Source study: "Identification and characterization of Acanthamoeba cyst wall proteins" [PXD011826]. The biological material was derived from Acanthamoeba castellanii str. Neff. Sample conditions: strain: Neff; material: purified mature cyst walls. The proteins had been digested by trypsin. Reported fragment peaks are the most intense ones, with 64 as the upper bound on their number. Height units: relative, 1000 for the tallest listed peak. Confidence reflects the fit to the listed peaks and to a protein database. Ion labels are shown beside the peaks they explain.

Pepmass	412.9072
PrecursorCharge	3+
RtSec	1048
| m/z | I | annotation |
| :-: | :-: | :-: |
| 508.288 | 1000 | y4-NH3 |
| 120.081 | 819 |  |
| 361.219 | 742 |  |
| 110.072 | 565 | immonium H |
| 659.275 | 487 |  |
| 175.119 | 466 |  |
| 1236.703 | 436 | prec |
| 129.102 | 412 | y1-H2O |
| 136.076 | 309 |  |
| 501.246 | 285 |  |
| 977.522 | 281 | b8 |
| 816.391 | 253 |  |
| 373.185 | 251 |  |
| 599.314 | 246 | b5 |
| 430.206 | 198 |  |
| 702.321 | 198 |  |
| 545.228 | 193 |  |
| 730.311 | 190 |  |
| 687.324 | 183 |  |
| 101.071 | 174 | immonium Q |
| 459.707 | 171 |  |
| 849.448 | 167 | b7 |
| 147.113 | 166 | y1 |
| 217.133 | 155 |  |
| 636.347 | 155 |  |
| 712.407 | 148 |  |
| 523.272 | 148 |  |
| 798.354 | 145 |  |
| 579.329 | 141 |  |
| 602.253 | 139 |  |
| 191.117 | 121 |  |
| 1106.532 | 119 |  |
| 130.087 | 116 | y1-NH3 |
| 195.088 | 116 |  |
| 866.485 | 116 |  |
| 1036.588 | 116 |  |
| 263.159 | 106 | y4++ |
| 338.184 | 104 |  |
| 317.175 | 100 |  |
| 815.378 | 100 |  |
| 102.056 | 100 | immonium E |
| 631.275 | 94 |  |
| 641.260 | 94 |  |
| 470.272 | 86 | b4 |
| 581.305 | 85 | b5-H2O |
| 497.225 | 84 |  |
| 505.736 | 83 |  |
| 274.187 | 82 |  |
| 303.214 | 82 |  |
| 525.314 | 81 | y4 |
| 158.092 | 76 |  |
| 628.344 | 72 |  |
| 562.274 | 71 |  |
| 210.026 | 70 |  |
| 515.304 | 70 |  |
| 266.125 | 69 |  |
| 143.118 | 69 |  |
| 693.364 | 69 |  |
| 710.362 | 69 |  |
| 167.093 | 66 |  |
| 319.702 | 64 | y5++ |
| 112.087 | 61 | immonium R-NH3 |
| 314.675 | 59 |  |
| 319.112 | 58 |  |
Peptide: ARLEELHQLK
Probability correct: 99%
Chemical formula: C54H93N17O16; Error: +0.9 ppm; Intensity explained: 34%; Backbone bonds with an ion: 6 of 9; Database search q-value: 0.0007; From protein: Calponin domain containing protein (ACA1_325100, L8GPG8); Organism: Acanthamoeba castellanii; Order not fixed by the main ion series: A1-E4